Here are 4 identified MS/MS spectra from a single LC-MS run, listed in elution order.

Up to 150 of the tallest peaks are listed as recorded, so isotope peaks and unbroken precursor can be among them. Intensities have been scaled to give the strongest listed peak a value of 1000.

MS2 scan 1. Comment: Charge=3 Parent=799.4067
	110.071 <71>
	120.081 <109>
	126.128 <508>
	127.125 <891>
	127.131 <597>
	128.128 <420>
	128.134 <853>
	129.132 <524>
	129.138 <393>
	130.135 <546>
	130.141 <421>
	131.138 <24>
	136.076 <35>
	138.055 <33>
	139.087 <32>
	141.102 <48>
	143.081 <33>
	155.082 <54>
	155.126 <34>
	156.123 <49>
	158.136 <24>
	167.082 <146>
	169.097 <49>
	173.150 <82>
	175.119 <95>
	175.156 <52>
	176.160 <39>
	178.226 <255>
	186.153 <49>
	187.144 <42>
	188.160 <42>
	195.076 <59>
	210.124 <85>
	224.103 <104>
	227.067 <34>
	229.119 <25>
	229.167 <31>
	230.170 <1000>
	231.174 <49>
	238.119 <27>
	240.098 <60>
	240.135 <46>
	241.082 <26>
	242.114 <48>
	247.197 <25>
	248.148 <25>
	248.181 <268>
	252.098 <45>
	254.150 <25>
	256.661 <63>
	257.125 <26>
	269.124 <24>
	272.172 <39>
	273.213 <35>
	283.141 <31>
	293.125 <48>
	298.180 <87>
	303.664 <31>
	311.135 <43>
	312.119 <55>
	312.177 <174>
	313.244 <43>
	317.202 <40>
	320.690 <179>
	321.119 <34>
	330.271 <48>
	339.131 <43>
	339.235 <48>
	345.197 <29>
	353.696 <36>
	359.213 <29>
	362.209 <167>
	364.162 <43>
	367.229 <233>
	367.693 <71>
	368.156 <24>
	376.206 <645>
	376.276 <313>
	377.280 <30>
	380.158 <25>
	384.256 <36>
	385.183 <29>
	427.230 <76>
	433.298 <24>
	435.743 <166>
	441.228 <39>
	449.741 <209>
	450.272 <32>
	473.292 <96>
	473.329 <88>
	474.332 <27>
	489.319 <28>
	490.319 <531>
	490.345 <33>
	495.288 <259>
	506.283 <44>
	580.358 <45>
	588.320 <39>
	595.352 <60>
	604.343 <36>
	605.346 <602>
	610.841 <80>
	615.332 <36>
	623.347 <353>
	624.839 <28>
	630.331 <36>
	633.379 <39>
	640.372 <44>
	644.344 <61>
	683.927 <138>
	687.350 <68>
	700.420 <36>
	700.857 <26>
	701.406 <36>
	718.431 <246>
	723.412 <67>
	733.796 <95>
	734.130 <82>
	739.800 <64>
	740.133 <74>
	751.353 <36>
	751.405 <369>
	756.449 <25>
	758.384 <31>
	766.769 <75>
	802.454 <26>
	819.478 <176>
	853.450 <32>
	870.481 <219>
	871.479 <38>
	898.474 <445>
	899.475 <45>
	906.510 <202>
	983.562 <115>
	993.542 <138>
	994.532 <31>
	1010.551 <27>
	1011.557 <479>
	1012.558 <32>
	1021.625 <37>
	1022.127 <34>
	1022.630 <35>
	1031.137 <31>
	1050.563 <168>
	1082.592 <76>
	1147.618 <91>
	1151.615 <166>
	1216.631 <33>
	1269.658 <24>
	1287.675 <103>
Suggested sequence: (+229.16)-HQQQFLAS(+79.97)PGSSTIDNK(+229.16) (prob. 0.99)
Elemental formula: C95[13C]8H165N26[15N]2O35P | Monoisotopic mass: 2395.1939 Da | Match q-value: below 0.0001 | Protein match: Exportin-4 (Xpo4, Q9ESJ0) | Organism: Mus musculus | Order not shown by the fragments: none
Peak annotations:
230.170,cleaved tag
127.125,reporter ion
128.134,reporter ion
376.206,b4(2+)
605.346,y3
127.131,reporter ion
130.135,reporter ion
490.319,y2
129.132,reporter ion
126.128,reporter ion
1011.557,b6
898.474,b5
130.141,reporter ion
128.128,reporter ion
129.138,reporter ion
751.405,b4
623.347,b3
376.276,y1
495.288,b2
718.431,y4
367.229,b1
870.481,a5
449.741,b5(2+)
906.510,y6
819.478,y5
312.177,b3(2+)
1050.563,y8
1151.615,b8-98
993.542,y7
983.562,a6
120.081,immonium F
224.103,int PGS-18
1287.675,y11-98
473.292,y2-17
1147.618,y9
1082.592,b7
367.693,b4-17(2+)
110.071,immonium H
723.412,a4
644.344,y11-98(2+)
595.352,a3
155.082,int PG
231.174,cleaved tag M+1
339.235,a1
242.114,int PGS
899.475,b5 M+1
506.283,b6(2+)
441.228,b5-17(2+)
588.320,y3-17
871.479,a5 M+1
700.420,y4-18
701.406,y4-17
1216.631,y10-98
1012.558,b6 M+1
303.664,b3-17(2+)
994.532,b6-17
377.280,y1 M+1
385.183,int QQQ
624.839,b9-98(2+)
802.454,y5-17
257.125,int QQ
229.119,int ID
248.148,b2(2+)
131.138,reporter ion

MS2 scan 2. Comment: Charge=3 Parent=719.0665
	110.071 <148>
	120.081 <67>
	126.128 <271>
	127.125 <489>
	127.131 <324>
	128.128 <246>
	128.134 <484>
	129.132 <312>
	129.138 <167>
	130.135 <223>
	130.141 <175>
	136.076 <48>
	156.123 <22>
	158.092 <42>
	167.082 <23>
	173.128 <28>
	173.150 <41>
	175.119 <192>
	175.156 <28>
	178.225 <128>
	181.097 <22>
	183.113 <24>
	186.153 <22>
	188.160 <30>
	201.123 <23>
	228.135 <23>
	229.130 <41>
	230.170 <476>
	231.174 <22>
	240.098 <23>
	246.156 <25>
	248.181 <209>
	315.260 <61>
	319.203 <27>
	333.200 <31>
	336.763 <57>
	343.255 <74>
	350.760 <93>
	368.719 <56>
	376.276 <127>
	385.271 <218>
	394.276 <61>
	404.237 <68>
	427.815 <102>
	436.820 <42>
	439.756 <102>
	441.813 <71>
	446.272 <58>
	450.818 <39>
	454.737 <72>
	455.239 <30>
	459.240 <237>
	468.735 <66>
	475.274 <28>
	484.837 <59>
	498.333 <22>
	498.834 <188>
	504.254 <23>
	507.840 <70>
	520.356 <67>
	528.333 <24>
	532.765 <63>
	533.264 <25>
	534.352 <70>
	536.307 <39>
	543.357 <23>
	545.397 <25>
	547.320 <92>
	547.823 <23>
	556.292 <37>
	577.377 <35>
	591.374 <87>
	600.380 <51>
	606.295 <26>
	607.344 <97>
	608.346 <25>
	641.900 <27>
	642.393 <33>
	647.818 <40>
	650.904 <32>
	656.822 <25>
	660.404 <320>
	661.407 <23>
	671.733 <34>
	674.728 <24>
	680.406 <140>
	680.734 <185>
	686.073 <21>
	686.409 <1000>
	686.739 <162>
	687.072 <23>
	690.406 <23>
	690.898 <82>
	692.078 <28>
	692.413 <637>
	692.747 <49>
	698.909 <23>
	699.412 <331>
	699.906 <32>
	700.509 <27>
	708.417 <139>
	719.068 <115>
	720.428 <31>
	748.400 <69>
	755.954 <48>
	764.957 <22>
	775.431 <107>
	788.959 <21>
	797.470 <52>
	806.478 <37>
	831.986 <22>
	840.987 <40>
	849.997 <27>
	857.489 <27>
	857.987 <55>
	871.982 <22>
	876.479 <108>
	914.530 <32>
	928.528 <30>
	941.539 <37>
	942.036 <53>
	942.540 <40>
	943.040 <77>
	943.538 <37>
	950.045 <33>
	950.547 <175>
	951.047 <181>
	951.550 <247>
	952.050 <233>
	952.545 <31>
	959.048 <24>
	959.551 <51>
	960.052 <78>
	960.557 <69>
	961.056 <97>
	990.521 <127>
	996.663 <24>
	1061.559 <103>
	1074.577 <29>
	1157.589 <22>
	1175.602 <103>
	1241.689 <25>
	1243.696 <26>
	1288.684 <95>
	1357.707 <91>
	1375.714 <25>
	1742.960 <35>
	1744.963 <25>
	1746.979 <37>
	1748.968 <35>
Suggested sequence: (+229.16)-LK(+229.16)S(+79.97)LNANTDITSLAR (prob. 0.99)
Elemental formula: C84[13C]8H162N23[15N]2O31P | Monoisotopic mass: 2154.1815 Da | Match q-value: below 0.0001 | Protein match: Kinesin-associated protein 3 (Kifap3, P70188) | Organism: Mus musculus | Order not shown by the fragments: S12-L13
Peak annotations:
686.409,precursor-98(3+)
127.125,reporter ion
128.134,reporter ion
230.170,cleaved tag
699.412,b9-98(2+)
127.131,reporter ion
660.404,y6
129.132,reporter ion
126.128,reporter ion
128.128,reporter ion
130.135,reporter ion
385.271,b3-98(2+)
175.119,y1
498.834,b5-98(2+)
130.141,reporter ion
129.138,reporter ion
686.739,precursor-98(3+) M+1
990.521,y9
719.068,precursor(3+)
876.479,y8
775.431,y7
1175.602,y11
1061.559,y10
1288.684,y12
350.760,b2(2+)
547.320,y5
1357.707,y13-98
591.374,b7-98(2+)
343.255,b1
441.813,b4-98(2+)
534.352,b6-98(2+)
748.400,b9(2+)
315.260,a1
446.272,y4
857.987,y14-98(2+)
755.954,b10-98(2+)
158.092,y1-17
229.130,y2-17
806.478,b11-98(2+)
642.393,y6-18
173.128,int SL-28
700.509,b2
849.997,b12-98(2+)
641.900,b8-98(2+)
246.156,y2
996.663,b5-98
183.113,int SL-18
228.135,int LN
687.072,precursor-98(3+) M+2
201.123,int SL
661.407,y6 M+1
231.174,cleaved tag M+1
1157.589,y11-18

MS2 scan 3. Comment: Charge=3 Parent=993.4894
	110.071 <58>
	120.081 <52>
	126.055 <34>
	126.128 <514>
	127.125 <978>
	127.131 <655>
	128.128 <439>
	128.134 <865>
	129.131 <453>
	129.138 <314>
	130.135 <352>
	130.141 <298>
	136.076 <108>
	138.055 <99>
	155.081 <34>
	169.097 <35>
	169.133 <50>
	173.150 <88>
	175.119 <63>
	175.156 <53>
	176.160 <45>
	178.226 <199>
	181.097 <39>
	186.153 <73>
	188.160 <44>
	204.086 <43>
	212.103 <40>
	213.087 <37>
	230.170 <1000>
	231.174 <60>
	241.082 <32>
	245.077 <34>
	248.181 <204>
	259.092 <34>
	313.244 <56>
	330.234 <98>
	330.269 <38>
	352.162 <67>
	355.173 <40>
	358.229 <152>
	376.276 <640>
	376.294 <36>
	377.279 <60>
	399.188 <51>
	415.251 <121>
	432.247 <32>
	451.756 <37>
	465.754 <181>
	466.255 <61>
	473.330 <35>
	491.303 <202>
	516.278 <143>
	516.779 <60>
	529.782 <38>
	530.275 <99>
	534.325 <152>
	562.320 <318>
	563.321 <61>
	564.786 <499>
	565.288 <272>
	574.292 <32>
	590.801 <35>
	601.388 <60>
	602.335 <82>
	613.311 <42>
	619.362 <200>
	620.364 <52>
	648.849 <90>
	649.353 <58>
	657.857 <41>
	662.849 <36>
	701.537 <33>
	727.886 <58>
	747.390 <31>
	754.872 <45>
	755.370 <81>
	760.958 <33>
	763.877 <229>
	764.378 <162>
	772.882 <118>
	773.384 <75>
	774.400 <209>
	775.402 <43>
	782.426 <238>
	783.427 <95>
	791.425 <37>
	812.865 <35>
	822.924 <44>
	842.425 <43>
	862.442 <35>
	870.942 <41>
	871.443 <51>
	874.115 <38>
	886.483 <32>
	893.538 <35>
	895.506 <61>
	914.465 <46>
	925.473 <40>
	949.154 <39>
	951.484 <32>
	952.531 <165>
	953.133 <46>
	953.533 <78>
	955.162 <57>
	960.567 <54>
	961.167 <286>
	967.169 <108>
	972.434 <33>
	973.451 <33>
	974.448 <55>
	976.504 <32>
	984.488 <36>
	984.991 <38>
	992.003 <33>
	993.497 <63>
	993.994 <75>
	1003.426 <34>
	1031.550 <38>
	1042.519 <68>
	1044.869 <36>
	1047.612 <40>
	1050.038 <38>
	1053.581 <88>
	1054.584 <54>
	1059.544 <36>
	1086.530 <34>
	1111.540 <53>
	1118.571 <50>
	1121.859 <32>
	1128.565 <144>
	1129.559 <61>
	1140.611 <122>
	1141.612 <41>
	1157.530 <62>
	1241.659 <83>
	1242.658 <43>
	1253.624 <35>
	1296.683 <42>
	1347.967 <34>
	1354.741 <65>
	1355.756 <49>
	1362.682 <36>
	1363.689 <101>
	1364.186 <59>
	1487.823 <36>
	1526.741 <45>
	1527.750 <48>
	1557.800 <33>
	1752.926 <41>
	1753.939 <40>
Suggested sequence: (+229.16)-QGFPDRES(+79.97)PVSDLTSTGLYQDK(+229.16) (prob. 0.99)
Elemental formula: C121[13C]8H203N30[15N]2O46P | Monoisotopic mass: 2977.4476 Da | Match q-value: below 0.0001 | Protein match: Microtubule-associated protein 1B (Map1b, P14873) | Organism: Mus musculus | Order not shown by the fragments: P4-D5, P9-D12
Peak annotations:
230.170,cleaved tag
127.125,reporter ion
128.134,reporter ion
127.131,reporter ion
376.276,y1
126.128,reporter ion
564.786,b8-98(2+)
129.131,reporter ion
128.128,reporter ion
130.135,reporter ion
562.320,b3
129.138,reporter ion
130.141,reporter ion
565.288,b8-98(2+) M+1
782.426,y4
763.877,b12-98(2+)
774.400,b5
491.303,y2
619.362,y3
465.754,b6(2+)
952.531,y6
764.378,b12-98(2+) M+1
534.325,a3
358.229,b1
1128.565,b8-98
1140.611,y8
415.251,b2
136.076,immonium Y
530.275,b7(2+)
330.234,a1
783.427,y4 M+1
1053.581,y7
1241.659,y9
602.335,y3-17
953.533,y6 M+1
1042.519,b7-17
1354.741,y10
993.497,precursor(3+)
1129.559,b8-98 M+1
466.255,b6(2+) M+1
895.506,y5
563.321,b3 M+1
377.279,y1 M+1
231.174,cleaved tag M+1
1054.584,y7 M+1
120.081,immonium F
620.364,y3 M+1
871.443,b14-98(2+) M+1
399.188,int PVSD
1355.756,y10 M+1
1527.750,b12-98 M+1
914.465,b15-98(2+)
1526.741,b12-98
775.402,b5 M+1
1242.658,y9 M+1
613.311,b9-98(2+)
1141.612,y8 M+1
870.942,b14-98(2+)
1752.926,y14
1753.939,y14 M+1
1031.550,a7
1050.038,b18-98(2+)
213.087,int PD
662.849,b10-98(2+)
1059.544,b7
812.865,b12(2+)

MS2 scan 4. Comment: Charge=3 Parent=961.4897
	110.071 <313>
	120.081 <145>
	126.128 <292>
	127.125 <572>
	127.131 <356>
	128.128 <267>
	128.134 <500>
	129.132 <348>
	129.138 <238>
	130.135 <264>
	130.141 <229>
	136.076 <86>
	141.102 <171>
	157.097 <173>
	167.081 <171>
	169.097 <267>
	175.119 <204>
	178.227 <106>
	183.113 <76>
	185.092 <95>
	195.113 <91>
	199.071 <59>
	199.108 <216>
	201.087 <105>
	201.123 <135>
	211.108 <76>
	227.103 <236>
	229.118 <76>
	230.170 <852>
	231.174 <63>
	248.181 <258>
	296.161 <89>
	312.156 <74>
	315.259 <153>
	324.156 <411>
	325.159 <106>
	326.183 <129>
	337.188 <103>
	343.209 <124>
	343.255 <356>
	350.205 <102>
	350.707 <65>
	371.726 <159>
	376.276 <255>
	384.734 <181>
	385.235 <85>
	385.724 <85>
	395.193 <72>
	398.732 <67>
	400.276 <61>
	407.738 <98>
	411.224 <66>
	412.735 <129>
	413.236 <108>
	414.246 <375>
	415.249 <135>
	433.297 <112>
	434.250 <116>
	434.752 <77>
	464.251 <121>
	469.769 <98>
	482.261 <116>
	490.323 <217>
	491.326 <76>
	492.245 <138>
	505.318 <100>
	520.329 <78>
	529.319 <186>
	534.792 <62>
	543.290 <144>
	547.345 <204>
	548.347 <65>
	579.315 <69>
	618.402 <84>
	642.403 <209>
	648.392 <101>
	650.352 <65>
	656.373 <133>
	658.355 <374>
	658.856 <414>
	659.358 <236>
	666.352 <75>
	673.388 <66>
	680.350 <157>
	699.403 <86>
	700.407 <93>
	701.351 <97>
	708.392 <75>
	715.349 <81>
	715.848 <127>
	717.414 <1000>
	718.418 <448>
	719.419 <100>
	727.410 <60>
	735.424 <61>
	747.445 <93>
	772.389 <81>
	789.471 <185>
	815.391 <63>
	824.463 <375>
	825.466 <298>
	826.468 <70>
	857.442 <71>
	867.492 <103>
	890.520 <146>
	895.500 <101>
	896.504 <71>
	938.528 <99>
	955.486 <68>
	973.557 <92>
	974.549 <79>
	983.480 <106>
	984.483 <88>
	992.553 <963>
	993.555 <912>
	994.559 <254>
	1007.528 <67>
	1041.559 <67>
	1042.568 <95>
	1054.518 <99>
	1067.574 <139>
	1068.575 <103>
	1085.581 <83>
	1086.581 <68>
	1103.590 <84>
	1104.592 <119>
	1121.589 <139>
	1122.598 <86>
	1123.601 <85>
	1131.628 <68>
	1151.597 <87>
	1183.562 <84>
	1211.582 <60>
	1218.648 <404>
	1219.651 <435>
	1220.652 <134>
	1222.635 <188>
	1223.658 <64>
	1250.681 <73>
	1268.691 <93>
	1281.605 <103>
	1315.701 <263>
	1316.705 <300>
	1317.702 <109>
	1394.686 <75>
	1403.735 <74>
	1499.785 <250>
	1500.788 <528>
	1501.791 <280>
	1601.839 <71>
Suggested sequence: (+229.16)-LFGTS(+79.97)PAAEVTPSPPEPAPALEAPAR (prob. 0.98)
Elemental formula: C124[13C]4H202N30[15N]O42P | Monoisotopic mass: 2881.4466 Da | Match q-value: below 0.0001 | Protein match: Rab-like protein 6 (Rabl6, Q5U3K5) | Organism: Mus musculus | Order not shown by the fragments: P6-A7, V10-T11, P12-S13, P24-A25
Peak annotations:
717.414,b5-98
992.553,y10
993.555,y10 M+1
230.170,cleaved tag
127.125,reporter ion
128.134,reporter ion
718.418,b5-98 M+1
1219.651,y12 M+1
658.856,y13(2+) M+1
324.156,int PPE
1218.648,y12
414.246,y4
824.463,y8
658.355,y13(2+)
343.255,b1
127.131,reporter ion
129.132,reporter ion
1316.705,y13 M+1
825.466,y8 M+1
126.128,reporter ion
128.128,reporter ion
130.135,reporter ion
1315.701,y13
994.559,y10 M+2
1499.785,y15
129.138,reporter ion
659.358,y13(2+) M+2
130.141,reporter ion
490.323,b2
547.345,b3
175.119,y1
315.259,a1
120.081,immonium F
543.290,y5
1121.589,y11
492.245,int PPEPA
415.249,y4 M+1
1220.652,y12 M+2
656.373,y6
412.735,y8(2+)
326.183,y3-17
343.209,y3
482.261,int PALEA
1317.702,y13 M+2
413.236,y8(2+) M+1
325.159,int PPE M+1
983.480,b7
337.188,int PAPA
895.500,y9
648.392,b4
719.419,b5-98 M+2
1054.518,b8
984.483,b7 M+1
1122.598,y11 M+1
1123.601,y11 M+2
1103.590,y11-18
1183.562,b9
1085.581,b9-98
491.326,b2 M+1
395.193,int PEPA
896.504,y9 M+1
826.468,y8 M+2
579.315,int PAPALE
1086.581,b9-98 M+1
955.486,precursor-18(3+)
411.224,int PALE
548.347,b3 M+1
231.174,cleaved tag M+1
815.391,b5
727.410,y7

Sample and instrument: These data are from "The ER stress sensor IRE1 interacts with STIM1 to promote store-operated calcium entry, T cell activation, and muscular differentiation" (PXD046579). Source organism: Mus musculus. Phosphoproteomic comparison of IRE1 knockout mouse embryonic fibroblasts with knockout cells re-expressing HA-tagged IRE1, grown in 25 mM glucose medium. Biological replicates of both genotypes were TMT-labelled, pooled and analysed in a single multiplexed run after phosphopeptide enrichment. Experimental condition: strain: mouse embryonic fibroblasts; material: cells; medium: 25 mM glucose medium; extract: Fe-NTA phosphopeptide enrichment; mixed genotypes: IRE1 knockout and IRE1 knockout with IRE1-HA re-expression. The proteins underwent trypsin digestion. MS/MS on Orbitrap Fusion Lumos, fragmentation by HCD.